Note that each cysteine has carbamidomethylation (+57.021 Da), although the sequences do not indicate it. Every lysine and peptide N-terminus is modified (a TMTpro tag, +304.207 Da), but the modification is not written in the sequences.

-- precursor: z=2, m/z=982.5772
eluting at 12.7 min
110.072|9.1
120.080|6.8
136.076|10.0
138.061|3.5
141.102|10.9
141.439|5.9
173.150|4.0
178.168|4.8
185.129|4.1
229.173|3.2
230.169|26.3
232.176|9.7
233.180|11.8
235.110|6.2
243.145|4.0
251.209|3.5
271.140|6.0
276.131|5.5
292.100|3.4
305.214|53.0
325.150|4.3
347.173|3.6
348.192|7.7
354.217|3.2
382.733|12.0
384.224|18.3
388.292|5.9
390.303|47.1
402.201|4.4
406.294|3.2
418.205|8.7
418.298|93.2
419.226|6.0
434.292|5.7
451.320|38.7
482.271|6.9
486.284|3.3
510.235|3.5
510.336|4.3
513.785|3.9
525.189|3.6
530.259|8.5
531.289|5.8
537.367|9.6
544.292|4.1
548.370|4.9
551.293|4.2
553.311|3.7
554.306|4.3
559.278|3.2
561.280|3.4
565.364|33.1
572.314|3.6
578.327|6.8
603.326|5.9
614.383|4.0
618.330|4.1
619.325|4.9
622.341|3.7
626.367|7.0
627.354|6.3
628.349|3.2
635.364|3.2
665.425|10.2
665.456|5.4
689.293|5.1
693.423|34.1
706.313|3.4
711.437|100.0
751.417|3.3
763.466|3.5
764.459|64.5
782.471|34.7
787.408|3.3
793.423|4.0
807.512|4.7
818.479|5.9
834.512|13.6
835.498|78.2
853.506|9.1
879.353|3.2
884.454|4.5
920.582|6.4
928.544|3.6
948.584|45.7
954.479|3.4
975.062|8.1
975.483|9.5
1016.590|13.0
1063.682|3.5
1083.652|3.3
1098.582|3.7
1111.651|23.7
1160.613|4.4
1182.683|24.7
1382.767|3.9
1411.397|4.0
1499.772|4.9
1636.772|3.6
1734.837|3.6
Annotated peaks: 120.080 immonium F; 136.076 immonium Y; 185.129 internal-AL; 235.110 internal-YA; 271.140 internal-QAA; 276.131 internal-FQ; 305.214 intact tag; 347.173 internal-FQA; 348.192 internal-ALY; 384.224 internal-QAAL; 390.303 a1; 418.205 internal-FQAA; 418.298 b1; 419.226 internal-AALY; 434.292 y1-17; 451.320 y1; 537.367 a2; 565.364 b2; 614.383 y2; 665.425 a3; 693.423 b3; 711.437 y3; 764.459 b4; 782.471 y4; 818.479 b5-17; 835.498 b5; 853.506 y5; 920.582 a6; 948.584 b6; 1083.652 a7; 1111.651 b7; 1182.683 b8; 1382.767 y10-17
Candidates, best first:
* IFQAALYAAPYK: 0.99
Error: -1.5 ppm | Share of listed intensity explained: 69% | Cleavages seen: 11 of 11 | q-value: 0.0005 | Protein: Glycolipid transfer protein (GLTP, Q9NZD2) | Residues: 147-158 | Organism: Homo sapiens | Neutral mass: 1963.140 Da | Stretches of unproven order: none

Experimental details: In terms of species, the sample is from Homo sapiens. Conditions of this sample: run type: fraction series; material: spinal cord tissue; extract: high-pH reversed-phase peptide fraction; fraction: 49. Proteolytic enzyme: trypsin. Instrument: Orbitrap Astral, HCD.